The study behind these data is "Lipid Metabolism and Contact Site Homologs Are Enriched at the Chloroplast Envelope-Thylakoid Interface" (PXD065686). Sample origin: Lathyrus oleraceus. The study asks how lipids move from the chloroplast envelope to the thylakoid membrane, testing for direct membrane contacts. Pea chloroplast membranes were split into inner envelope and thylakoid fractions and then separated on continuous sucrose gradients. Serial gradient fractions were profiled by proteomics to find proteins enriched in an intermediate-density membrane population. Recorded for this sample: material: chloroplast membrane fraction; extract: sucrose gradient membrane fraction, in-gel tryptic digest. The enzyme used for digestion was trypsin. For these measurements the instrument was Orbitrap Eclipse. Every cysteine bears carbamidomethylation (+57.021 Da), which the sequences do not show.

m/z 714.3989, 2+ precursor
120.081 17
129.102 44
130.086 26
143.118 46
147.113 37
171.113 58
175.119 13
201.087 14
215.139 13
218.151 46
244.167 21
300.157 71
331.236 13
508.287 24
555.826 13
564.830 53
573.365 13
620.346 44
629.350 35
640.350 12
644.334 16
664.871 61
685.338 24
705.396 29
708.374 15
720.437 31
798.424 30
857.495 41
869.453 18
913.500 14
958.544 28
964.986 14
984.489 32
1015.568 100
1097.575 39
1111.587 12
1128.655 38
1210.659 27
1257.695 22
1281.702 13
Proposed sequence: VAELGTHFELLAK
Confidence in the match: 99%
Monoisotopic mass: 1426.7820 Da
Precursor mass error: +0.9 ppm
Share of listed intensity explained: 85%
Bonds covered: 12 of 12
Protein's organism: Pisum sativum
Measured neutral mass: 1426.783 Da
Residues the ladder does not order: none
Explained peaks: y9 1015.568, b3 300.157, y12²⁺ 664.871, b2 171.113, y10²⁺ 564.830, y2 218.151, a2 143.118, y1-H2O 129.102, y11-H2O²⁺ 620.346, y7 857.495, b10 1097.575, y10 1128.655, y1 147.113, y11²⁺ 629.350, b9 984.489, y6 720.437, precursor-H2O²⁺ 705.396, y8 958.544, b11 1210.659, y1-NH3 130.086, y9²⁺ 508.287, y11 1257.695, imm F 120.081, b7 708.374, internal-AE 201.087, b12 1281.702, y10-H2O²⁺ 555.826, y5 573.365, y3 331.236